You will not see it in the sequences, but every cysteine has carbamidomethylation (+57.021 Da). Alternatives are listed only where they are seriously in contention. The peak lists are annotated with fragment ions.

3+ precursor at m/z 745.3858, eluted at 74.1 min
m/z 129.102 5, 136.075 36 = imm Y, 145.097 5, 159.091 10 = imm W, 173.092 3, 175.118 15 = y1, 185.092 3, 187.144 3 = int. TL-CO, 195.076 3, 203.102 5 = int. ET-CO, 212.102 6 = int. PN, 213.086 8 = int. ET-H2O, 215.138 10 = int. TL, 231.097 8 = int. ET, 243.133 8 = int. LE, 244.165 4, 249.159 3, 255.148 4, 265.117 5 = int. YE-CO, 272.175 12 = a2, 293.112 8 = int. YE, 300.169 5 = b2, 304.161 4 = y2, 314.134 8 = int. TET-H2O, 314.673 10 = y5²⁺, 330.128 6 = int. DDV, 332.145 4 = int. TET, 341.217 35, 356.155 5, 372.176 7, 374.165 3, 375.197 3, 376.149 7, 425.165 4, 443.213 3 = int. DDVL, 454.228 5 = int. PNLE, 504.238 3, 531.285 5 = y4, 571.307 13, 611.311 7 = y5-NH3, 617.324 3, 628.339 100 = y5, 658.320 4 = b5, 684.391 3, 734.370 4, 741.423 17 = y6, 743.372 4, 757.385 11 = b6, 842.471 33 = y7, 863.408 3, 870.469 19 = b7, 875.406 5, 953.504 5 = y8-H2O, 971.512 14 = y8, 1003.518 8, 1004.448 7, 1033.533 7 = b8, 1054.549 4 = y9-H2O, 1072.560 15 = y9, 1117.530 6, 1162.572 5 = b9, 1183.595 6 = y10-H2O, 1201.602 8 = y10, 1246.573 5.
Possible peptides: {"WLKDDVLYETETLPNLER": "99%"}
Modified residues: none | Elemental formula: C101H156N24O33 | Precursor mass error: +4.0 ppm | Bonds covered: 13 of 17 | Protein: Myomesin-2 (MYOM2, P54296) | Order not fixed by the main ion series: W1-L2, K3-D5, N15-L16

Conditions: The biological source of the sample is Homo sapiens. Recorded for this sample: clinical group: histologically normal; time: adult; material: heart; extract: SDS-PAGE gel protein fractionation; method: gel fractionation, LTQ Orbitrap Elite; fraction: 06. Cleavage enzyme: trypsin. For these spectra the fragmentation method was HCD.